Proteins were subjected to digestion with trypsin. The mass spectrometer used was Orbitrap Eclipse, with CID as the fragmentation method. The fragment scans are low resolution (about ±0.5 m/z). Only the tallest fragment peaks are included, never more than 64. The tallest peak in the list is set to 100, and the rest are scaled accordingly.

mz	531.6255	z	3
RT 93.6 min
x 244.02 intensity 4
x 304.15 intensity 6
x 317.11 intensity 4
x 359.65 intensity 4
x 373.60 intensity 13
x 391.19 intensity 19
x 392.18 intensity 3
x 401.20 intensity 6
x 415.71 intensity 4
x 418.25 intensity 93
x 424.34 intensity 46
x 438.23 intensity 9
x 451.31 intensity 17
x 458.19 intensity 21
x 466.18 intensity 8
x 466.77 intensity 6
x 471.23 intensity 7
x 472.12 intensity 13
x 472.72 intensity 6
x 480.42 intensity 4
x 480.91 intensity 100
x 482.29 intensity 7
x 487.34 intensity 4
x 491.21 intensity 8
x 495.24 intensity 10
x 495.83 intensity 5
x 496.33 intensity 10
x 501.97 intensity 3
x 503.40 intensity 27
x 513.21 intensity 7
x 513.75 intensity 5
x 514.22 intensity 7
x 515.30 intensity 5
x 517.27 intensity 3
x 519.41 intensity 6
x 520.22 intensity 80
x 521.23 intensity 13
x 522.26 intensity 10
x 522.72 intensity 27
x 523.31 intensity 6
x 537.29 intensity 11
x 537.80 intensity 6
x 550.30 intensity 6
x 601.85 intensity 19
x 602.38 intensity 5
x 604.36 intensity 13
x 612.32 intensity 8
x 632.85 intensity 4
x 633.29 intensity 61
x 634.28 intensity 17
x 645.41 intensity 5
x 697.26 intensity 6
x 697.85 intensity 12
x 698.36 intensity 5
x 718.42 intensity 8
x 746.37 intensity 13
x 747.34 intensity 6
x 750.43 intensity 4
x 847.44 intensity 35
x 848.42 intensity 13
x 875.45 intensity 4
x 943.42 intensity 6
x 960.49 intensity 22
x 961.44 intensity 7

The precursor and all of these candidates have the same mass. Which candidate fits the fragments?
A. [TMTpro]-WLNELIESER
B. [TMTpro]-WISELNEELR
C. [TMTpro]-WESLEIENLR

Choose A, [TMTpro]-WLNELIESER. Matched b and y ions per candidate: 15 for A, 4 for B and 2 for C.

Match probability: 99%
Matched peaks: 304.15 (y2+ +ER), 391.19 (y3+ +S), 520.22 (y4+ +E), 633.29 (y5+ +I), 317.11 (y5++), 746.37 (y6+ +L), 373.60 (y6++), 875.45 (y7+ +E), 438.23 (y7++), 495.24 (y8++ +N), 491.21 (b1+ +[TMTpro]-W), 604.36 (b2+ +L), 718.42 (b3+ +N), 847.44 (b4+ +E), 424.34 (b4++), 960.49 (b5+ +L), 480.91 (b5++), 537.29 (b6++ +I), 601.85 (b7++ +E), 645.41 (b8++ +S), 392.18 (y3+ isotope), 521.23 (y4+ isotope), 634.28 (y5+ isotope), 747.34 (y6+ isotope), 848.42 (b4+ isotope), 961.44 (b5+ isotope)